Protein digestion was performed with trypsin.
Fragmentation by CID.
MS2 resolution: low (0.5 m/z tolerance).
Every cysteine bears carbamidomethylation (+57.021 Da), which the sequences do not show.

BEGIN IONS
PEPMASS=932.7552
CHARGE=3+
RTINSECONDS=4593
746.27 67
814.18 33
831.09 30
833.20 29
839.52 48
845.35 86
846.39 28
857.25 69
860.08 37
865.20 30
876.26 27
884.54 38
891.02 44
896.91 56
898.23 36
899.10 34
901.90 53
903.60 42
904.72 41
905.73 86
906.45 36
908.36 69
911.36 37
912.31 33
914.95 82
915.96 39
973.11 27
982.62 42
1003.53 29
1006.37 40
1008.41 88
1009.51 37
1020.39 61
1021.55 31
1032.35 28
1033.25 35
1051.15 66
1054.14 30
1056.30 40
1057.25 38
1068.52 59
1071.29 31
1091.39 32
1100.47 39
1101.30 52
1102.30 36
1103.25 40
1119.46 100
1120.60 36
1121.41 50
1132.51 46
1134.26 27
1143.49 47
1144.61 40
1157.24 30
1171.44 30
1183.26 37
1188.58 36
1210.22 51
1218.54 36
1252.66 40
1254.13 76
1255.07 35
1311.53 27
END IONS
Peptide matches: {"AIM[+15.9949]TYVSCFYHAFAGAEQAETAANR via the M+1 peak": "fairly high, 90%"}
Mods: oxidation on M3
Elemental formula: C122H179N33O39S2
Intensity explained: 16%
Precursor neutral mass: 2795.244 Da (M+1 peak)
Identified fragments:
b18++ 1032.35
y19++ 1051.15
y20++ 1100.47
b20++ 1132.51
y12-NH3 1171.44
b21++ 1183.26
y12 1188.58
b22++ 1218.54
b10 1252.66
b23++ 1254.13
b24++ 1311.53